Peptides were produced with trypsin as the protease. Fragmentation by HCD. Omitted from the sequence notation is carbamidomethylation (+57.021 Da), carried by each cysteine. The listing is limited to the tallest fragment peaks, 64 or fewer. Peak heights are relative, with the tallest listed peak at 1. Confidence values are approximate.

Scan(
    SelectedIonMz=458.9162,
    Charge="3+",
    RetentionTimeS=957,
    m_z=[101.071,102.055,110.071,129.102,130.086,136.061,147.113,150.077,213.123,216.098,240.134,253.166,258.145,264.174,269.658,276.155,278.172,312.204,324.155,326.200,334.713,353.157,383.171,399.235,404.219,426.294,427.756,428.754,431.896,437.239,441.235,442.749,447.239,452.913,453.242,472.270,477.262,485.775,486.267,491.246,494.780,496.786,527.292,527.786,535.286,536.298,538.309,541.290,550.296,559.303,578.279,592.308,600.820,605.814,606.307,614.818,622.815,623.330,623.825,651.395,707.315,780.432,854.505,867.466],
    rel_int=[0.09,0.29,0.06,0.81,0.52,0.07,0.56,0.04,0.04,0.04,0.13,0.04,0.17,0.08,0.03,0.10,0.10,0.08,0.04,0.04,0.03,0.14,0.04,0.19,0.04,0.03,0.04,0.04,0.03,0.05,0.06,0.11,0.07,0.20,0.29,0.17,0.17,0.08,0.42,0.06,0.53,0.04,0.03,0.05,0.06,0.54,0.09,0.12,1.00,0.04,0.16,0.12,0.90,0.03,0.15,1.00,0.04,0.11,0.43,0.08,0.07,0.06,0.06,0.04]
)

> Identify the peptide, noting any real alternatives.
#1 LRRELESSQEK [very strong, 99%]

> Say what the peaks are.
550.296 -> b(9)++, 614.818 -> b(10)++, 129.102 -> y(1)-H2O, 147.113 -> y(1), 130.086 -> y(1)-NH3, 486.267 -> b(8)++, 453.242 -> precursor-NH3+++, 102.055 -> imm(E), 452.913 -> precursor-H2O+++, 399.235 -> b(6)++, 477.262 -> b(8)-H2O++, 258.145 -> y(2)-H2O, 578.279 -> y(5), 606.307 -> b(10)-NH3++, 541.290 -> b(9)-H2O++, 442.749 -> b(7)++, 276.155 -> y(2), 278.172 -> b(4)++, 538.309 -> b(4)-NH3, 101.071 -> imm(Q), 651.395 -> b(5)-NH3, 707.315 -> y(6), 780.432 -> b(6)-NH3, 491.246 -> y(4), 253.166 -> b(2)-NH3, 404.219 -> y(3), 326.200 -> b(5)-NH3++, 622.815 -> y(10)-NH3++, 216.098 -> internal-SQ, 867.466 -> b(7)-NH3, 605.814 -> b(10)-H2O++, 426.294 -> b(3), 269.658 -> b(4)-NH3++, 334.713 -> b(5)++

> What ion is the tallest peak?
The peak at m/z 550.296 is the ion b(9)++, which here means the first 9 residues (LRRELESSQ), charge 2+.

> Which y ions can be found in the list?
y1, y2, y3, y4, y5 and y6.